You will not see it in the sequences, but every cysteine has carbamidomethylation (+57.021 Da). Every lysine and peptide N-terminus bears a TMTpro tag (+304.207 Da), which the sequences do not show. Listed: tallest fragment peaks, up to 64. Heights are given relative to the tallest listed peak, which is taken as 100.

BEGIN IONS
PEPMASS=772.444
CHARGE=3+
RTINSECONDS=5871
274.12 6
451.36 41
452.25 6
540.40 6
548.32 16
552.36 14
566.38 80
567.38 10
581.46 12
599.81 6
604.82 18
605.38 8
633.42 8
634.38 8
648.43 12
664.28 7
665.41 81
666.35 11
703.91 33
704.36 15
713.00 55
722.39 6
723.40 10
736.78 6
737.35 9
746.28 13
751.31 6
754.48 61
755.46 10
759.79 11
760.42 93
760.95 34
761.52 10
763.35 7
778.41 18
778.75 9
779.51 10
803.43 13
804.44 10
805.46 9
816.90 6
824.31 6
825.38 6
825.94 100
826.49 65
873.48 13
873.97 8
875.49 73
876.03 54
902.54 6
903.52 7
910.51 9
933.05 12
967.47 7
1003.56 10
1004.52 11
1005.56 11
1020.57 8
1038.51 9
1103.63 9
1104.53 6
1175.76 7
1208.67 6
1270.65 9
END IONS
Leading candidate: LYPTMGAGLDTLIVDK
Certainty: 99%
PTMs: only the fixed ones
Elemental formula: C93[13C]14H177N19[15N]4O30S
Calculated monoisotopic mass: 2314.3104 Da
Matched intensity: 49%
Order taken from the database: L1-Y2, P3-M5, G8-L9, D10-T11
Peak annotations:
y1+: 451.36
y1+ isotope: 452.25
b8++ or y2-H2O+: 548.32
y2+: 566.38
y2+ isotope: 567.38
b2+: 581.46
b9++: 604.82
y3-NH3+: 648.43
y3+: 665.41
y3+ isotope: 666.35
y11++ or b11-H2O++: 703.91
b11++: 713.00
y4+: 778.41
b13-H2O++: 816.90
b13++: 825.94
b14++: 875.49
b5+: 910.51
b15++: 933.05
b6+: 967.47
b7-H2O+: 1020.57
b7+: 1038.51
b9+: 1208.67

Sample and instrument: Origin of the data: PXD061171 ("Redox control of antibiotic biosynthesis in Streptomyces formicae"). organism=Streptomyces formicae. Sample details: material: whole-cell biomass; medium: SFM agar; time: 5 days growth. The proteins had been digested by trypsin. Data were collected with CID fragmentation on Orbitrap Eclipse. Low-resolution MS/MS; allow 0.5 m/z on fragment masses.